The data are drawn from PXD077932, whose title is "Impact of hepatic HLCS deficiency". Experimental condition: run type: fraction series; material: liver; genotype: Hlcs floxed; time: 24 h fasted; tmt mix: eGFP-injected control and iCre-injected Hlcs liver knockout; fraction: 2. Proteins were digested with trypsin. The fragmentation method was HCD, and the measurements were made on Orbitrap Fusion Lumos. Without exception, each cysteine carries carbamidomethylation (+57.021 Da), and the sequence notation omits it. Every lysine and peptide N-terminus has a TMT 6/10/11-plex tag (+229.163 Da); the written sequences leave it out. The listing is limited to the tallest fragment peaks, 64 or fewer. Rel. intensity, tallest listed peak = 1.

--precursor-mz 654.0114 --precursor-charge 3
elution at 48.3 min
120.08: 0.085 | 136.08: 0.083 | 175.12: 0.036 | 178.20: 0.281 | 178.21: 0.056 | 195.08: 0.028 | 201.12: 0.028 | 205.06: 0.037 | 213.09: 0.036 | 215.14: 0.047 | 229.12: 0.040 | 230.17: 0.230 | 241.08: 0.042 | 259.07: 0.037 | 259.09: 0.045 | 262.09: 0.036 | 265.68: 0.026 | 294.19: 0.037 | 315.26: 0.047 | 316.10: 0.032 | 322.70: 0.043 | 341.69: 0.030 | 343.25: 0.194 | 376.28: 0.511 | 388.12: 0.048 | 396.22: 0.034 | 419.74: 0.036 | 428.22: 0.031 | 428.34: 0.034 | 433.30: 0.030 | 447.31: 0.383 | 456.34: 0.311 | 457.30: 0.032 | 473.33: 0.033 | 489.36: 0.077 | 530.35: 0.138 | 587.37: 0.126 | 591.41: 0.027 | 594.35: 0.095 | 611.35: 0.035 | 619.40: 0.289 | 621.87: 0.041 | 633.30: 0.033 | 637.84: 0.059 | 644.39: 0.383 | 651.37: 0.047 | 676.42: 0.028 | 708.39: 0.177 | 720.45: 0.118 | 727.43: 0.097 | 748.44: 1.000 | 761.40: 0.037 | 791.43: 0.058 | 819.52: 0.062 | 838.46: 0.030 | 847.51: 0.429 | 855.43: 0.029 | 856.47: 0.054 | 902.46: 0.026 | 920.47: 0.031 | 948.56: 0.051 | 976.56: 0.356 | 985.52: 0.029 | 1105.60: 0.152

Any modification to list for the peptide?
Yes, it carries oxidation on M8 and oxidation on M11.

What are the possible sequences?
LIYEVEEM(ox)GGM(ox)AK
ID confidence: 0.99

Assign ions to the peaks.
  748.44 b4
  376.28 y1
  847.51 b5
  447.31 y2
  644.39 y5-64
  976.56 b6
  456.34 b2
  619.40 b3
  230.17 intact tag
  343.25 b1
  708.39 y5
  1105.60 b7
  530.35 y3-64
  587.37 y4-64
  720.45 a4
  594.35 y3
  136.08 immonium Y
  819.52 a5
  791.43 y6-64
  948.56 a6
  651.37 y4
  315.26 a1
  259.09 internal-EE
  241.08 internal-EE-18
  229.12 internal-EV
  205.06 internal-M(ox)G
  262.09 internal-M(ox)GG
  428.34 a2
  396.22 y6-64(2+)
  428.22 y6(2+)
  920.47 y7-64
  855.43 y6
  201.12 internal-EV-28
  591.41 a3

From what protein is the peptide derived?
Methylmalonyl-CoA mutase, mitochondrial (Mmut, P16332), residues 443 to 455.

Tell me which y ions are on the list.
y1, y2, y3, y4, y5 and y6.